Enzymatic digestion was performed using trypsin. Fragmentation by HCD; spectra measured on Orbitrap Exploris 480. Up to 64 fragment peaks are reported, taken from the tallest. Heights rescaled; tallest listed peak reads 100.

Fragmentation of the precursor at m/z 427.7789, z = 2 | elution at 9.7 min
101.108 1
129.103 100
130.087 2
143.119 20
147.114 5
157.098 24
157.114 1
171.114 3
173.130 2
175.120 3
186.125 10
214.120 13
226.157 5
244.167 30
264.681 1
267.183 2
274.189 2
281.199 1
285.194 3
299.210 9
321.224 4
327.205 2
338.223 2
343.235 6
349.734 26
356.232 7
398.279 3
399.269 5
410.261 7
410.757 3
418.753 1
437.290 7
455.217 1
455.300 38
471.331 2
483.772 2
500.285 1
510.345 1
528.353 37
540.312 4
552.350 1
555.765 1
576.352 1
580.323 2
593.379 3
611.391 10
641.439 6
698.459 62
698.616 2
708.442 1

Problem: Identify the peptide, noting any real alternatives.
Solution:
1. GVGIGKVPK - 99%

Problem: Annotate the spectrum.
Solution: 101.108 (imm. K), 129.103 (a2), 130.087 (y1-17), 143.119 (internal GI-28), 147.114 (y1), 157.098 (b2), 171.114 (internal GI), 186.125 (a3), 214.120 (b3), 226.157 (y2-18), 244.167 (y2), 264.681 (y5(2+)), 285.194 (internal GKV), 299.210 (a4), 321.224 (y6(2+)), 327.205 (b4), 343.235 (y3), 349.734 (y7(2+)), 356.232 (internal GIGK), 398.279 (internal IGKV), 399.269 (y8(2+)), 471.331 (y4), 528.353 (y5), 593.379 (b7-18), 611.391 (b7), 641.439 (y6), 698.459 (y7), 708.442 (b8)